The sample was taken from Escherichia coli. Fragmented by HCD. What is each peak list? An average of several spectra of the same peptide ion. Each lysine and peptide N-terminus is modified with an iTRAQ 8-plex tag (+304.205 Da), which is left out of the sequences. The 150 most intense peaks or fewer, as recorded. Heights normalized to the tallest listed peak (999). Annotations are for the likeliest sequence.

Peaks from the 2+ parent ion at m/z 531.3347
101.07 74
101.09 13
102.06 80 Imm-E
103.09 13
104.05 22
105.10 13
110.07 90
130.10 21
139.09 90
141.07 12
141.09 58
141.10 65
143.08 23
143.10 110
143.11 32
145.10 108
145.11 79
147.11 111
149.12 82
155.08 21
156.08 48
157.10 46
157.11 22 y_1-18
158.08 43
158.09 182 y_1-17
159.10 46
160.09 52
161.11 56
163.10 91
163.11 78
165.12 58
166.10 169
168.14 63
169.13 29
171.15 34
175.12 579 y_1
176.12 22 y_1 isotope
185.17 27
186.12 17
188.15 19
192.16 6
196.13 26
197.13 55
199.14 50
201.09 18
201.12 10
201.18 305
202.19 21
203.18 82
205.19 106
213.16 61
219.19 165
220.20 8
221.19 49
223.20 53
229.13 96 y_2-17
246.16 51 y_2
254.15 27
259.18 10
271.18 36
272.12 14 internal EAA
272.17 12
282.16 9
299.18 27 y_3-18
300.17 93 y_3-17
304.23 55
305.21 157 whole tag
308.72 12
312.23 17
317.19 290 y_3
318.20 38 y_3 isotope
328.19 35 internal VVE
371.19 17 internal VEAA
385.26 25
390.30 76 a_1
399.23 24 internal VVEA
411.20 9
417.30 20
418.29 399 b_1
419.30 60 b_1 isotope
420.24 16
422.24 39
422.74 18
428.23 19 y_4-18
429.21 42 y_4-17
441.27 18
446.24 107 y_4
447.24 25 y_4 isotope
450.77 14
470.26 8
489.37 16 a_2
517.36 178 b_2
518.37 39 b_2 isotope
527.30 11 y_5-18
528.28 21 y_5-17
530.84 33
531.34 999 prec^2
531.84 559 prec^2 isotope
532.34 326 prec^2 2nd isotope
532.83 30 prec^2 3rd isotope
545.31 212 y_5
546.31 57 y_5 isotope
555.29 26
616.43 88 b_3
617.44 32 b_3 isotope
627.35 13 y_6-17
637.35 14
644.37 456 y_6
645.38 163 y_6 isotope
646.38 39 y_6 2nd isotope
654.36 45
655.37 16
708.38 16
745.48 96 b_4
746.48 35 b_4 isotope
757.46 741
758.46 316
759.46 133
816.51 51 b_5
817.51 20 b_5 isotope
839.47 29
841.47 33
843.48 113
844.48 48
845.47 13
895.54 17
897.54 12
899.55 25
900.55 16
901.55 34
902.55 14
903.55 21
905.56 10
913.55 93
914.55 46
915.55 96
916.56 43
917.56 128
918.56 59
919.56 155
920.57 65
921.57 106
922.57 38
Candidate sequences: {"IVVEAAR": "almost certain"}
PTMs: only the fixed ones
Intensity explained: 50%
Cleavages seen: 6 of 6
Source protein: Uridine phosphorylase (udp, P12758)
Position in protein: 244-250